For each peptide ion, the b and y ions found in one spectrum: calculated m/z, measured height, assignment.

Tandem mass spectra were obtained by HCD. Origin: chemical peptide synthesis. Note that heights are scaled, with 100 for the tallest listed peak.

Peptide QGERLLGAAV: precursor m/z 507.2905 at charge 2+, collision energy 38
118.086 (100%) (y1)
186.087 (3%) (b2)
189.123 (77%) (y2)
260.160 (2%) (y3)
292.661 (3%) (b5++)
315.130 (2%) (b3)
317.182 (1%) (y4)
349.203 (1%) (b6++)
377.714 (6%) (b7++)
413.233 (4%) (b8++)
448.751 (10%) (b9++)
471.231 (17%) (b4)
584.315 (14%) (b5)
697.399 (16%) (b6)
699.451 (5%) (y7)
754.421 (58%) (b7)
825.458 (75%) (b8)
828.494 (7%) (y8)
885.515 (17%) (y9)
896.495 (27%) (b9)

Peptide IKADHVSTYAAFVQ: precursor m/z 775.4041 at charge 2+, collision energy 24
147.076 (100%) (y1)
242.186 (2%) (b2)
246.145 (52%) (y2)
393.213 (12%) (y3)
428.250 (2%) (b4)
464.250 (6%) (y4)
535.287 (3%) (y5)
543.783 (8%) (b10++)
565.309 (4%) (b5)
579.301 (54%) (b11++)
652.835 (99%) (b12++)
664.378 (9%) (b6)
702.370 (81%) (b13++)
751.410 (2%) (b7)
852.457 (4%) (b8)
886.430 (2%) (y8)
1015.521 (7%) (b9)
1086.558 (10%) (b10)
1122.558 (2%) (y10)
1157.595 (31%) (b11)
1304.663 (44%) (b12)
1308.622 (3%) (y12)
1403.732 (35%) (b13)

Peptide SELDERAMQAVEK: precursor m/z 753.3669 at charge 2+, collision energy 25
147.113 (54%) (y1)
217.082 (19%) (b2)
276.155 (58%) (y2)
330.166 (6%) (b3)
375.224 (17%) (y3)
445.193 (10%) (b4)
446.261 (21%) (y4)
466.711 (3%) (b8++)
466.753 (5%) (y8++)
530.740 (21%) (b9++)
531.274 (100%) (y9++)
566.259 (45%) (b10++)
574.235 (5%) (b5)
574.320 (9%) (y5)
588.788 (5%) (y10++)
615.793 (14%) (b11++)
645.330 (47%) (y11++)
680.314 (10%) (b12++)
705.360 (4%) (y6)
776.397 (8%) (y7)
801.374 (4%) (b7)
932.414 (18%) (b8)
932.498 (6%) (y8)
1060.473 (28%) (b9)
1131.510 (46%) (b10)
1230.578 (91%) (b11)
1289.652 (5%) (y11)
1359.621 (63%) (b12)

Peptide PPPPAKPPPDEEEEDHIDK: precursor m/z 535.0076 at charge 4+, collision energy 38
147.113 (69%) (y1)
195.113 (91%) (b2)
256.645 (14%) (y4++)
262.140 (83%) (y2)
292.166 (4%) (b3)
294.679 (76%) (b6++)
314.158 (4%) (y5++)
343.205 (51%) (b7++)
375.224 (37%) (y3)
389.218 (3%) (b4)
391.732 (16%) (b8++)
452.525 (5%) (y11+++)
460.255 (36%) (b5)
484.876 (32%) (y12+++)
497.771 (4%) (b10++)
512.283 (57%) (y4)
517.227 (12%) (y13+++)
588.350 (54%) (b6)
615.955 (14%) (y16+++)
627.310 (28%) (y5)
648.306 (13%) (y17+++)
678.284 (51%) (y11++)
685.403 (6%) (b7)
726.810 (100%) (y12++)
756.352 (32%) (y6)
775.336 (66%) (y13++)
839.384 (11%) (y14++)
885.395 (36%) (y7)
1014.437 (20%) (y8)
1143.480 (14%) (y9)
1258.507 (23%) (y10)
1355.560 (22%) (y11)
1452.613 (4%) (y12)
1549.665 (5%) (y13)

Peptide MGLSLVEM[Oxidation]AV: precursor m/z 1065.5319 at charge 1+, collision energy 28
189.123 (20%) (y2)
302.153 (20%) (b3)
336.159 (63%) (y3)
389.185 (45%) (b4)
465.201 (69%) (y4)
502.269 (78%) (b5)
564.270 (63%) (y5)
601.338 (100%) (b6)
677.354 (25%) (y6)
730.380 (71%) (b7)
877.416 (67%) (b8)
948.453 (62%) (b9)

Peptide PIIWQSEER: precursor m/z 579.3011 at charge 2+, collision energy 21
175.119 (11%) (y1)
211.144 (100%) (b2)
304.162 (12%) (y2)
324.228 (53%) (b3)
474.233 (11%) (y7++)
510.307 (14%) (b4)
520.236 (22%) (y4)
638.366 (9%) (b5)
648.295 (28%) (y5)
834.374 (76%) (y6)
947.458 (91%) (y7)
1060.542 (8%) (y8)

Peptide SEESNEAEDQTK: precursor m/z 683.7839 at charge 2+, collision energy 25
147.113 (9%) (y1)
217.082 (100%) (b2)
248.160 (14%) (y2)
346.124 (42%) (b3)
376.219 (10%) (y3)
433.157 (13%) (b4)
491.246 (34%) (y4)
547.199 (4%) (b5)
575.747 (31%) (y10++)
620.289 (38%) (y5)
640.268 (4%) (y11++)
676.242 (18%) (b6)
691.326 (81%) (y6)
747.279 (5%) (b7)
820.368 (32%) (y7)
876.322 (4%) (b8)
934.411 (37%) (y8)
1021.443 (64%) (y9)
1150.486 (63%) (y10)

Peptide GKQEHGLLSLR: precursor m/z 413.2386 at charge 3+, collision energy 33
175.119 (36%) (y1)
186.124 (25%) (b2)
188.121 (1%) (y3++)
244.663 (3%) (y4++)
288.203 (9%) (y2)
290.646 (25%) (b5++)
314.182 (5%) (b3)
319.156 (25%) (b6++)
375.235 (76%) (y3)
375.698 (10%) (b7++)
398.245 (61%) (y7++)
432.240 (2%) (b8++)
443.225 (5%) (b4)
462.767 (8%) (y8++)
475.756 (1%) (b9++)
488.319 (100%) (y4)
526.796 (15%) (y9++)
532.298 (2%) (b10++)
580.284 (5%) (b5)
590.844 (2%) (y10++)
601.403 (26%) (y5)
637.305 (8%) (b6)
658.425 (72%) (y6)
750.389 (4%) (b7)
795.484 (15%) (y7)
863.473 (1%) (b8)
924.526 (2%) (y8)
950.505 (1%) (b9)

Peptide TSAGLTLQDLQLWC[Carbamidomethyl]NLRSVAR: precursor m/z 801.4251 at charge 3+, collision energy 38
175.119 (63%) (y1)
189.087 (20%) (b2)
317.146 (17%) (b4)
430.230 (7%) (b5)
432.257 (11%) (y4)
581.301 (21%) (y9++)
637.843 (15%) (y10++)
701.872 (24%) (y11++)
758.414 (100%) (y12++)
815.928 (41%) (y13++)
879.957 (60%) (y14++)
936.499 (54%) (y15++)
987.023 (84%) (y16++)
1043.565 (11%) (y17++)
1072.076 (21%) (y18++)
1107.594 (15%) (y19++)

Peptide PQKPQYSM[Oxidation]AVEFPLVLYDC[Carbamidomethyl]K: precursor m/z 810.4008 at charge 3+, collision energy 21
147.113 (5%) (y1)
226.119 (16%) (b2)
307.143 (15%) (y2)
354.214 (21%) (b3)
422.170 (9%) (y3)
488.731 (7%) (b8++)
504.265 (58%) (y8++)
524.250 (26%) (b9++)
573.784 (56%) (b10++)
577.799 (26%) (y9++)
579.325 (3%) (b5)
585.234 (21%) (y4)
638.306 (74%) (b11++)
642.321 (4%) (y10++)
698.318 (29%) (y5)
711.840 (69%) (b12++)
742.388 (8%) (b6)
760.366 (8%) (b13++)
797.386 (19%) (y6)
816.908 (15%) (b14++)
829.420 (4%) (b7)
844.407 (3%) (y14++)
866.442 (17%) (b15++)
910.470 (11%) (y7)
922.984 (11%) (b16++)
976.456 (3%) (b8)
1004.516 (4%) (b17++)
1007.523 (100%) (y8)
1038.495 (10%) (y17++)
1047.493 (6%) (b9)
1062.030 (7%) (b18++)
1102.542 (6%) (y18++)
1146.561 (8%) (b10)
1154.591 (28%) (y9)
1275.604 (13%) (b11)
1283.634 (37%) (y10)
1382.702 (5%) (y11)
1422.672 (11%) (b12)

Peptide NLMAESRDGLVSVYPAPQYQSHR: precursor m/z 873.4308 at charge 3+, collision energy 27
175.119 (9%) (y1)
228.134 (11%) (b2)
359.175 (8%) (b3)
458.225 (32%) (y7++)
542.270 (52%) (y9++)
544.264 (8%) (b10++)
593.798 (11%) (b11++)
623.802 (27%) (y10++)
637.314 (14%) (b12++)
768.380 (11%) (b14++)
915.443 (30%) (y7)
986.480 (19%) (y8)
1030.519 (9%) (y18++)
1083.533 (100%) (y9)
1087.520 (12%) (b10)
1095.040 (11%) (y19++)
1186.589 (14%) (b11)
1196.079 (7%) (y21++)
1246.596 (23%) (y10)
1273.620 (11%) (b12)
1372.689 (23%) (b13)
1535.752 (21%) (b14)

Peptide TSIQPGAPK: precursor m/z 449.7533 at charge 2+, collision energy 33
147.113 (13%) (y1)
189.087 (20%) (b2)
235.142 (1%) (y5++)
244.166 (62%) (y2)
299.171 (1%) (y6++)
302.171 (3%) (b3)
315.203 (7%) (y3)
372.224 (9%) (y4)
430.230 (2%) (b4)
469.277 (100%) (y5)
597.336 (16%) (y6)
710.420 (12%) (y7)
797.452 (8%) (y8)